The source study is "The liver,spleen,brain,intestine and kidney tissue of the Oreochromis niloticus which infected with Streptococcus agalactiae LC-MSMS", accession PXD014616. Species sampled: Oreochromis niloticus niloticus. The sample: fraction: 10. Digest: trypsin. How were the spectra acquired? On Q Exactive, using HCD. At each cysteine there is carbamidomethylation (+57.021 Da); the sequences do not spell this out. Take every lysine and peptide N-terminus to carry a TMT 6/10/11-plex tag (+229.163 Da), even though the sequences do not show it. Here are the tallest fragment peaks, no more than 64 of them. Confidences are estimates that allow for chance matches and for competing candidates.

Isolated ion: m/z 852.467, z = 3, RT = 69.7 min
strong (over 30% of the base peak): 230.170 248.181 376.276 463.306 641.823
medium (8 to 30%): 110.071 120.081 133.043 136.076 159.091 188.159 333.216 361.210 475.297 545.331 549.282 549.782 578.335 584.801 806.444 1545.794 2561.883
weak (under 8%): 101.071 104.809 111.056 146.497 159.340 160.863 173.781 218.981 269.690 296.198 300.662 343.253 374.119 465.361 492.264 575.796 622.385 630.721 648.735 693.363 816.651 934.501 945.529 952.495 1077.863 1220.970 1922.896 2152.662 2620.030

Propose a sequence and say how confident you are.
1. IHAATMENANILLQIDN[+0.9840]SK	0.99

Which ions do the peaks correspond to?
230.170 (tag ion), 463.306 (y2), 641.823 (b10²⁺), 376.276 (y1), 584.801 (b9²⁺), 110.071 (immonium H), 806.444 (y5), 578.335 (y3), 549.782 (b8²⁺+i), 549.282 (b8²⁺), 101.071 (immonium Q), 343.253 (b1), 492.264 (b7²⁺), 934.501 (y6), 622.385 (b4), 693.363 (y4), 575.796 (b9-H2O²⁺)

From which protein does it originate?
Si:ch211-156l18.7 (KRT19, A0A669C559), residues 142 to 160.

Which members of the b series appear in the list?
b1, b4, b7, b8, b9 and b10.